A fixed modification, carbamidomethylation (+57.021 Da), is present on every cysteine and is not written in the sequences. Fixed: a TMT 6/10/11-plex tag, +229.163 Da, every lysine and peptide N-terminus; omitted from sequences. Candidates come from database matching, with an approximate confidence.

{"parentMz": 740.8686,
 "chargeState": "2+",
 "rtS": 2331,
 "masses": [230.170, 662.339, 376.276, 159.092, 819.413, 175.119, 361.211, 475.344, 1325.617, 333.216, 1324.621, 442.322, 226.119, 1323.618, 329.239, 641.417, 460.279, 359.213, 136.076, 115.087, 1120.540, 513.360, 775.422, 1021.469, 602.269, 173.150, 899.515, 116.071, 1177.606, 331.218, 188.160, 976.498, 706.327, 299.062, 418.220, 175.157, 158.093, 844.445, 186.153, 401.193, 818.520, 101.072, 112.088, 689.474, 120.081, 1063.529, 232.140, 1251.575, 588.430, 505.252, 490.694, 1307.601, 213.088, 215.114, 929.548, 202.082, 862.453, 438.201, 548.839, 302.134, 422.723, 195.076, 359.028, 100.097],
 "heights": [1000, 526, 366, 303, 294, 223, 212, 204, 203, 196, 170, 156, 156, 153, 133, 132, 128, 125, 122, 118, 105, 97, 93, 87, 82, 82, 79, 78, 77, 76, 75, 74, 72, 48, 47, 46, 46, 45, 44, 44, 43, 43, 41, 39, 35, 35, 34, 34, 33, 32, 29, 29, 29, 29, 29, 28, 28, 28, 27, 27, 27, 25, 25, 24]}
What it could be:
1) MVSDISNSWGR [0.99]
Modifications: only the fixed ones
Formula: C60[13C]4H102N17[15N]O20S
Backbone bonds with an ion: 9 of 10
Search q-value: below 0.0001
Organism: Danio rerio
Observed mass: 1479.723 Da
Labelled peaks: imm(R-17) = 112.088, y1-17 = 158.093, imm(W) = 159.092, y1 = 175.119, y2-17 = 215.114, tag ion = 230.170, y2 = 232.140, int VSD = 302.134, a1 = 333.216, b1 = 361.211, y3-17 = 401.193, y3 = 418.220, b2 = 460.279, y4 = 505.252, y5-17 = 602.269, b4 = 662.339, y6 = 706.327, b5 = 775.422, y7 = 819.413, b6-18 = 844.445, b6 = 862.453, b7 = 976.498, y9 = 1021.469, b8 = 1063.529, y10 = 1120.540
Another precursor seems to contribute: VLAQNSGYDPQETLVK (3+, m/z 740.74): y1 = 376.276, b2 = 442.322, y2 = 475.344, b3 = 513.360, y3 = 588.430, b4 = 641.417, y4 = 689.474, y5 = 818.520, b7 = 899.515, b9 = 1177.606

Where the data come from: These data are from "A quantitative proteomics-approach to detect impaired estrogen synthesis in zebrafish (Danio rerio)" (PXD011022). The material is from Danio rerio. Conditions of this sample: material: testis; time: 21 days exposure. The digestion used trypsin. Spectra from Q Exactive.